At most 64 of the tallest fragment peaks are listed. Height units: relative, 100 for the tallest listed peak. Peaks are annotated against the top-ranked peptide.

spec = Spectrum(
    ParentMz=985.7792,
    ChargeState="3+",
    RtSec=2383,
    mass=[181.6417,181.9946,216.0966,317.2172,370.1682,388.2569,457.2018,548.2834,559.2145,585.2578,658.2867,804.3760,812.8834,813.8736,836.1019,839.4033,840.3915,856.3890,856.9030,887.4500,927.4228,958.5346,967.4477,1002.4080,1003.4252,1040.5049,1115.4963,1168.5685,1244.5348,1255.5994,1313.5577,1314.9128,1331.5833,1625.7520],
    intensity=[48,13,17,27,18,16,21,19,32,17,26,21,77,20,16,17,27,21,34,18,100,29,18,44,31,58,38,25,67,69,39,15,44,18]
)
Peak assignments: y3 = 317.2172, y4 = 388.2569, y5 = 548.2834, y7 = 840.3915, y8 = 927.4228, y9 = 1040.5049, y10 = 1168.5685, y11 = 1255.5994, y15(2+) = 812.8834, y16(2+) = 856.3890, b4 = 559.2145, b5 = 658.2867, b8 = 1002.4080, b9 = 1115.4963, b10 = 1244.5348, b11 = 1331.5833, y15-17(2+) = 804.3760, b11-18 = 1313.5577, int(SQ) = 216.0966, int(PGSQ) = 370.1682, int(PGSQS) = 457.2018, int(PGSQSQ) = 585.2578
First choice: YEHEVSQELESPGSQSQLSEYC(cam)AGLK
Conf.: 99%
PTMs: carbamidomethylation on C22
Elemental formula: C125H191N33O48S
Error: -2.8 ppm
Matched intensity: 75%
Cleavages seen: 14 of 25
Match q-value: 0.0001
From protein: Chromatin modification-related protein EAF3 (EAF3, Q12432)
Species: Saccharomyces cerevisiae

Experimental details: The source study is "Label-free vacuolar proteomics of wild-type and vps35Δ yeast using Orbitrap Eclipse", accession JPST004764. The sample was sourced from Saccharomyces cerevisiae. Digestion of the proteins employed trypsin. Setup: Orbitrap Eclipse, HCD.